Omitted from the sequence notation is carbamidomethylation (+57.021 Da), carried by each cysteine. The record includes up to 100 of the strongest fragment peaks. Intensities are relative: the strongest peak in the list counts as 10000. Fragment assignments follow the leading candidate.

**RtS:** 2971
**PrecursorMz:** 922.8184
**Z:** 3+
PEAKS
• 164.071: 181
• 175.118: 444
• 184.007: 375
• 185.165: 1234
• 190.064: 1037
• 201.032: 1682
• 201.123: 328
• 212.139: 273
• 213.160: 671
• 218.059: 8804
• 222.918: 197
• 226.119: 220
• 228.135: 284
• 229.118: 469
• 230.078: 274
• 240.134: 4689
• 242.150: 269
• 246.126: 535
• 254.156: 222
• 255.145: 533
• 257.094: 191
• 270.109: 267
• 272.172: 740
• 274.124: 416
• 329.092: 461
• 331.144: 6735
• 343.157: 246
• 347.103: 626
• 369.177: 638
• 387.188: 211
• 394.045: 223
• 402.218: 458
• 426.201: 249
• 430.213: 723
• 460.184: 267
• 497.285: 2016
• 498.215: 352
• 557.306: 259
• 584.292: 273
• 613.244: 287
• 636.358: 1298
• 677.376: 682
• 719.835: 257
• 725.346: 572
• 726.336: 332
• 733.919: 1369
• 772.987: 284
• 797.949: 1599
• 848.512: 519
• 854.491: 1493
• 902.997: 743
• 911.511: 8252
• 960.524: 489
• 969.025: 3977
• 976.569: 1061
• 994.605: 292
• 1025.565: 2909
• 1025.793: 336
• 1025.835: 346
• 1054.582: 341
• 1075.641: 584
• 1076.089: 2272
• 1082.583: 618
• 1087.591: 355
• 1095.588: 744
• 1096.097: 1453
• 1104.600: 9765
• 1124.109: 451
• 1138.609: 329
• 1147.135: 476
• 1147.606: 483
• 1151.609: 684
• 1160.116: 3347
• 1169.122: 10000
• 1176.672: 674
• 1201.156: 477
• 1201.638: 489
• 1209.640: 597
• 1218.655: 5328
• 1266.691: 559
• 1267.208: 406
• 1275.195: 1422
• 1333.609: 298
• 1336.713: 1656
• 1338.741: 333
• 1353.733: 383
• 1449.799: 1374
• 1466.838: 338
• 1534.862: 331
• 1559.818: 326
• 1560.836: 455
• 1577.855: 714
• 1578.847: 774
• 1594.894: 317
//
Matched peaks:
* 175.118 = y1
* 185.165 = internal LV-CO
* 190.064 = a2
* 201.123 = internal TV
* 213.160 = internal LV
* 218.059 = b2
* 226.119 = internal PQ
* 228.135 = internal NL
* 229.118 = internal VE
* 230.078 = internal DN
* 242.150 = internal LQ
* 246.126 = internal CL-CO
* 255.145 = y2-NH3
* 272.172 = y2
* 274.124 = internal CL
* 331.144 = b3
* 387.188 = internal VEGT
* 402.218 = a4
* 430.213 = b4
* 497.285 = y4
* 636.358 = y5-NH3
* 677.376 = y11(2+)
* 733.919 = y12(2+)
* 797.949 = y13(2+)
* 848.512 = y7-NH3
* 854.491 = y14(2+)
* 902.997 = y15-NH3(2+)
* 911.511 = y15(2+)
* 969.025 = y16(2+)
* 976.569 = y8-NH3
* 1025.565 = y17(2+)
* 1075.641 = y9-NH3
* 1076.089 = y18(2+)
* 1095.588 = y19-H2O(2+)
* 1096.097 = y19-NH3(2+)
* 1104.600 = y19(2+)
* 1160.116 = y20-H2O(2+)
* 1169.122 = y20(2+)
* 1209.640 = y21-H2O(2+)
* 1218.655 = y21(2+)
* 1266.691 = y22-NH3(2+)
* 1275.195 = y22(2+)
* 1336.713 = y11-NH3
* 1353.733 = y11
* 1449.799 = y12-NH3
* 1466.838 = y12
* 1577.855 = y13-NH3
* 1578.847 = y13-NH3 13C
* 1594.894 = y13
Suggested sequence: GCLVEGTLDNLQLCTVQLVRPQPR
Certainty: confident, 99%
Modifications: only the fixed ones; Formula: C117H200N36O37S2; Explained intensity: 80%; Bonds covered: 15 of 23; Taxon: Saccharomyces cerevisiae; Order taken from the database: G1-C2, C14-R20, P21-Q22

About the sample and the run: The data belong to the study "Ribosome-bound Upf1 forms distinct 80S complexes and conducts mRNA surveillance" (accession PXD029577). The sample under study is from Saccharomyces cerevisiae. Proteolytic enzyme: trypsin.